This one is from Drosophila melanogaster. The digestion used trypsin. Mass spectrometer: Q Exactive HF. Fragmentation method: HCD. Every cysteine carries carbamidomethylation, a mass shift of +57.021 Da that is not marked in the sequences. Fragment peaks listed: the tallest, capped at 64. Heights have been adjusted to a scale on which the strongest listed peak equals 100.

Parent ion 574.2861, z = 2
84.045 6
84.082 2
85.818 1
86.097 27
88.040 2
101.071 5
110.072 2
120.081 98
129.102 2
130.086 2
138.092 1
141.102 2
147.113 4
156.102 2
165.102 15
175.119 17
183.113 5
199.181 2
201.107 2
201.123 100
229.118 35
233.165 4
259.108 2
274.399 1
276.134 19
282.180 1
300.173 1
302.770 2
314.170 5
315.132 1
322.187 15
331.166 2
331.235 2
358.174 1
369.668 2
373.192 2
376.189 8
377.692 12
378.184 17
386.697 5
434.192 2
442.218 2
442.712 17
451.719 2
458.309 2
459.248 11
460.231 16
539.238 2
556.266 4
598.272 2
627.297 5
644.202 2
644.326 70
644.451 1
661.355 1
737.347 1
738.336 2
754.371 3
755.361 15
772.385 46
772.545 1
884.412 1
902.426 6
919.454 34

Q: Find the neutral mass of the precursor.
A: Mass (neutral) 1146.558 Da, computed as (m/z − 1.00728) × 2.

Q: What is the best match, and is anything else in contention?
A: DLFQANHFR (0.99)

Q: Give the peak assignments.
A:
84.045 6 imm(Q-17)
84.082 2 n/a
85.818 1 n/a
86.097 27 imm(L/I)
88.040 2 a1
101.071 5 imm(Q)
110.072 2 imm(H)
120.081 98 imm(F)
129.102 2 n/a
130.086 2 n/a
138.092 1 n/a
141.102 2 n/a
147.113 4 n/a
156.102 2 n/a
165.102 15 n/a
175.119 17 y1
183.113 5 n/a
199.181 2 n/a
201.107 2 n/a
201.123 100 a2
229.118 35 b2
233.165 4 n/a
259.108 2 n/a
274.399 1 n/a
276.134 19 internal FQ
282.180 1 n/a
300.173 1 n/a
302.770 2 n/a
314.170 5 n/a
315.132 1 n/a
322.187 15 y2
331.166 2 n/a
331.235 2 n/a
358.174 1 b3-18
369.668 2 n/a
373.192 2 n/a
376.189 8 b3
377.692 12 n/a
378.184 17 y6-17^2+
386.697 5 y6^2+
434.192 2 n/a
442.218 2 y3-17
442.712 17 n/a
451.719 2 y7-17^2+
458.309 2 n/a
459.248 11 y3
460.231 16 y7^2+
539.238 2 n/a
556.266 4 y4-17
598.272 2 n/a
627.297 5 y5-17
644.202 2 n/a
644.326 70 y5
644.451 1 n/a
661.355 1 n/a
737.347 1 n/a
738.336 2 n/a
754.371 3 n/a
755.361 15 y6-17
772.385 46 y6
772.545 1 n/a
884.412 1 n/a
902.426 6 y7-17
919.454 34 y7

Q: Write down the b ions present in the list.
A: b2 and b3.

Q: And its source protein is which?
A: Glycerol-3-phosphate dehydrogenase [NAD(+)], cytoplasmic (Gpdh1, P13706), residues 181 to 189 (not unique: other genes encoding it, 2).